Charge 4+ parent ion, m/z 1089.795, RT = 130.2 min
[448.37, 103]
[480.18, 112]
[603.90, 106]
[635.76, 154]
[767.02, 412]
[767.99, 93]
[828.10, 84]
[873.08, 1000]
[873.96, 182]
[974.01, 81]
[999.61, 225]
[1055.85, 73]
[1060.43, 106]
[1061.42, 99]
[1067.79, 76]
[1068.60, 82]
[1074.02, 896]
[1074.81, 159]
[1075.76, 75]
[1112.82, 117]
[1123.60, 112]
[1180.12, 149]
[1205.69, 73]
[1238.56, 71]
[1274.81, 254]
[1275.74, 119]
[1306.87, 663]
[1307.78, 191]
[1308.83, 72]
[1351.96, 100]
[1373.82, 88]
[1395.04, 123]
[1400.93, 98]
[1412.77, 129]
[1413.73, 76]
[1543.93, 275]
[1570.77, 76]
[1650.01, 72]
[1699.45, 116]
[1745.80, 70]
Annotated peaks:
b6++: 480.18
b9++: 635.76
y11++: 767.02
b13++: 828.10
y13++: 873.08
y15++: 974.01
b15++: 999.61
y9: 1060.43
b17++: 1112.82
y17++: 1123.60
y18++: 1180.12
b18++: 1205.69
b20++: 1306.87
y20++: 1351.96
b32+++: 1395.04
b22++: 1412.77
y24++: 1543.93
y26++: 1650.01
y27++: 1699.45
Potential peptides:
* [TMT6plex]-IM[Oxidation]RPTDVPDTGLLC[Nethylmaleimide]DLLWSDPDK[TMT6plex]DVQGWGENDR | fairly confident
Modifications: a TMT 6/10/11-plex tag on the N-terminus, oxidation on M2, N-ethylmaleimide on C14 and a TMT 6/10/11-plex tag on K23
Chemical formula: C184[13C]8H297N47[15N]2O62S2
Calculated mass: 4355.1244 Da
Intensity explained: 57%
Bond coverage: 12 of 32
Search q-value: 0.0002
Protein match: Serine/threonine-protein phosphatase PP1-beta catalytic subunit (Ppp1cb, P62141)
Protein positions: 188-220
Protein's organism: Mus musculus
Precursor neutral mass: 4355.151 Da
Order not shown by the fragments: I1-D6, P8-D9, T10-L13, C14-D15, S19-D20, P21-D22, K23-D24, V25-D32

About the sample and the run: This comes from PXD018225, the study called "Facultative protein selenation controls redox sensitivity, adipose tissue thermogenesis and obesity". The biological material was derived from Mus musculus. enzyme=trypsin. Mass spectrometer: LTQ Orbitrap Velos. Fragmentation method: CID. Fragment m/z values are accurate only to about 0.5.